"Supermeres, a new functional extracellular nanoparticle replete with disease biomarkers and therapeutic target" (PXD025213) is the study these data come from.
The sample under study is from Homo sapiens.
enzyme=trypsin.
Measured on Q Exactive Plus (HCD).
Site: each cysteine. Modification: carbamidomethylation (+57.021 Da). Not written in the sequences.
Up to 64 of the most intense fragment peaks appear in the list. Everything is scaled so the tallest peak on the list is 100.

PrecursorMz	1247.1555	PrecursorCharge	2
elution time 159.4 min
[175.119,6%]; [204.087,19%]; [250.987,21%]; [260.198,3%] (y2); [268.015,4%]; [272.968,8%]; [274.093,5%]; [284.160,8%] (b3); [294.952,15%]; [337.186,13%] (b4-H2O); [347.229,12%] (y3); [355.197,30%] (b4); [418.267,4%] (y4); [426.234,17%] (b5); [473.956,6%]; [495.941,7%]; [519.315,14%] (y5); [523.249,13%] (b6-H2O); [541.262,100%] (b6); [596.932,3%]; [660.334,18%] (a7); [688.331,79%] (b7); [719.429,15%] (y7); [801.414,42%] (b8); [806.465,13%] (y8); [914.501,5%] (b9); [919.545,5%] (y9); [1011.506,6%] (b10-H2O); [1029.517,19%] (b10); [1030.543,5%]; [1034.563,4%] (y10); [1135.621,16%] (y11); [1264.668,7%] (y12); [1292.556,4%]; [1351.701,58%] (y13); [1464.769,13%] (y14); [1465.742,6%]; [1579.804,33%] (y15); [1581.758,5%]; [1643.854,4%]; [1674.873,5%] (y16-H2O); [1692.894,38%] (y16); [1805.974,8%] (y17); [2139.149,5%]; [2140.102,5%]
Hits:
1. (+26.02)-LGSAADFLLDISETDLSSLTASIK (prob. 90%)
PTMs: an acetaldehyde adduct on the N-terminus
Calculated monoisotopic mass: 2492.2898 Da
Intensity explained: 82%
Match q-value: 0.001
Protein's organism: Homo sapiens